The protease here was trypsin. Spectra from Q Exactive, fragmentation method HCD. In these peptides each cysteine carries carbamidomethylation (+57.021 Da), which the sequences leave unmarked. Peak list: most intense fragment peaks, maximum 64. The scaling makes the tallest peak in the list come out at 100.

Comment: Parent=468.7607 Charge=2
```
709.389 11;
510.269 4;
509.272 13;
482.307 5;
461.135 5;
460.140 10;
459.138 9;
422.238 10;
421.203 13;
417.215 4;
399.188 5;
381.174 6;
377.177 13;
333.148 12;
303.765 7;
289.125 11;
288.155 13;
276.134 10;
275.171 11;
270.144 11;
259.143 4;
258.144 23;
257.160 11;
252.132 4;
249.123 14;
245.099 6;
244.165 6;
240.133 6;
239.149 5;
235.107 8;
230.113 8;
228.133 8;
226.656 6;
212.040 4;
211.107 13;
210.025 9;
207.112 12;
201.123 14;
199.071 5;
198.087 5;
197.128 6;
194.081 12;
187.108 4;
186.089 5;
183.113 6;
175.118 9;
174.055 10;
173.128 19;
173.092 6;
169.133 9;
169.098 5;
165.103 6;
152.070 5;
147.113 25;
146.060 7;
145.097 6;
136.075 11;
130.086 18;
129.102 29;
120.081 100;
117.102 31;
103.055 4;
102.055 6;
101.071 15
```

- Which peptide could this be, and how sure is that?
    VQSLSFQK (confidence 98%)

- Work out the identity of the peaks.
  120.08 Imm-F, 129.10 y1-H2O+, 147.11 y1+, 258.14 y2-NH3+, 130.09 y1-NH3+, 101.07 Imm-Q, 211.11 b2-NH3+, 509.27 y4+, 288.16 internal SLS, 275.17 y2+, 270.14 internal SLS-H2O, 257.16 y2-H2O+, 709.39 y6+, 422.24 y3+, 228.13 b2+

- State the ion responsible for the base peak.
  mz=120.081; ion=Imm-F; description=the immonium ion of phenylalanine

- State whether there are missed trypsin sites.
  Count: 0.

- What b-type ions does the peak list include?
  b2.